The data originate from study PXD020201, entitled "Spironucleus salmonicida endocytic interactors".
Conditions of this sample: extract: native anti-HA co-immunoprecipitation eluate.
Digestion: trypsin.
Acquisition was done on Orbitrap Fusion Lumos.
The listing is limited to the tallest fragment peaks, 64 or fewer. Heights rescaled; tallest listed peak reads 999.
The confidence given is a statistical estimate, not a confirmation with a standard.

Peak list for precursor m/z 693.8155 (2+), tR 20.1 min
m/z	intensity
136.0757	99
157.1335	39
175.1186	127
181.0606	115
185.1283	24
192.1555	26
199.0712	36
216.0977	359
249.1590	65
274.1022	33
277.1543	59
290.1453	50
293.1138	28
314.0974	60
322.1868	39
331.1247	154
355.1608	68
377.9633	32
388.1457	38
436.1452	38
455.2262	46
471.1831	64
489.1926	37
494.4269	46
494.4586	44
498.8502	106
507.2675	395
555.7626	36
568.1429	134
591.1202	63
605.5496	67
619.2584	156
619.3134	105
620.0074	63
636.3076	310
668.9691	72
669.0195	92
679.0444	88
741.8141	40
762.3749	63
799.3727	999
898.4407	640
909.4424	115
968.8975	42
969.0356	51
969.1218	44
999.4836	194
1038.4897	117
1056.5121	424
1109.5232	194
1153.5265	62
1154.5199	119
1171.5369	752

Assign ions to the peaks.
175.1186	y1
322.1868	y2
507.2675	y4
636.3076	y5
799.3727	y6
898.4407	y7
999.4836	y8
1056.5121	y9
1171.5369	y10
216.0977	b2
331.1247	b3
388.1457	b4
489.1926	b5
1038.4897	y9-18
1153.5265	y10-18
1154.5199	y10-17
199.0712	b2-17
314.0974	b3-17
471.1831	b5-18
274.1022	internal-DGT
293.1138	internal-YE
136.0757	immonium Y

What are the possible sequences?
SQDGTVYEGQFR 0.99

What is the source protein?
Phosphatidylinositol-4-phosphate 5-kinase (SS50377_16438, V6LH13), residues 276 to 287.

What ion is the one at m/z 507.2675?
m/z 507.2675 is y4: the last 4 residues (GQFR), charge 1+.

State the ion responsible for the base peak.
That peak, m/z 799.3727, is y6: the last 6 residues (YEGQFR), charge 1+.